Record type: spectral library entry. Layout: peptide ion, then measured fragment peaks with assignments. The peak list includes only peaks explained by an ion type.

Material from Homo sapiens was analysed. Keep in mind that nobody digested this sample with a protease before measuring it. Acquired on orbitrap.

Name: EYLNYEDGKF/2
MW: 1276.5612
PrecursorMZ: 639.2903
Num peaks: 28
102.055 7 a1
120.081 31 imm F
136.076 57 imm Y
166.087 17 y1
186.124 30 internal GK
200.140 5 internal LN-CO
228.135 21 internal LN
250.120 14 internal NY-CO
265.119 100 a2
275.103 12 b2-H2O
278.114 10 internal NY
293.114 35 b2
294.183 16 y2
301.151 15 internal DGK
351.204 21 y3
388.187 14 b3-H2O
407.157 6 internal NYE
408.141 7 internal YED
466.231 27 y4
502.230 5 b4-H2O
577.267 14 y5-H2O
595.274 16 y5
665.289 6 b5-H2O
758.336 30 y6
855.352 17 y7-NH3
872.381 37 y7
968.438 5 y8-NH3
985.470 22 y8
Est. probability: 99%